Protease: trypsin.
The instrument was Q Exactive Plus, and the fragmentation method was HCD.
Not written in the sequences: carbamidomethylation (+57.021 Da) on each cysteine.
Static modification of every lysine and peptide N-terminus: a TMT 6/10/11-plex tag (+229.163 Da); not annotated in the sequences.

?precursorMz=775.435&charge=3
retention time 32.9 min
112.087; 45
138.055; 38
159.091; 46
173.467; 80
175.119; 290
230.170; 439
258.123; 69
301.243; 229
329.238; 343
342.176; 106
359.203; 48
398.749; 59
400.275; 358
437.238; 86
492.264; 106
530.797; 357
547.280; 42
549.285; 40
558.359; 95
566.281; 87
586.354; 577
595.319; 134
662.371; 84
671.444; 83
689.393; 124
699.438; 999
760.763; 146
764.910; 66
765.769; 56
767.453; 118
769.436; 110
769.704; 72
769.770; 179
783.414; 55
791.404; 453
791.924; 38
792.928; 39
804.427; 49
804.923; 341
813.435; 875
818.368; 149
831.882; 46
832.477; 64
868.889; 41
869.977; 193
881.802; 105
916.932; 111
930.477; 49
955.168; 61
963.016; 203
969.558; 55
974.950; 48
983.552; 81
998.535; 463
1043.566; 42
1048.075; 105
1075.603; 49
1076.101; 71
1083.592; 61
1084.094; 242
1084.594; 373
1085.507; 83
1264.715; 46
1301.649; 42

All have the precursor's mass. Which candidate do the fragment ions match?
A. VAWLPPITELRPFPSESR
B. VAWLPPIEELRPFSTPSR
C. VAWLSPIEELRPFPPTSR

B, namely VAWLPPIEELRPFSTPSR. Counting the matched b and y ions gives 11 for A, 19 for B and 10 for C.

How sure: 0.99
Peak annotations: R-17 immonium 112.087, W immonium 159.091, y1 175.119, intact tag 230.170, internal AW 258.123, a1 301.243, b1 329.238, y3-17 342.176, y3 359.203, b2 400.275, internal PPIE 437.238, y9^2 530.797, y5 547.280, a3 558.359, internal PPIEE 566.281, b3 586.354, y10^2 595.319, a4 671.444, b4 699.438, y13^2 764.910, b11^2 767.453, parent-18^3 769.436, parent-18^3 13C 769.770, y7 791.404, y14-18^2 804.427, y14-17^2 804.923, y14^2 813.435, y15^2 869.977, y8-17 930.477, y16^2 963.016, b15^2 983.552, y17^2 998.535, y9-17 1043.566, b17^2 1075.603, b17^2 13C 1076.101, b9 1264.715, y11-17 1301.649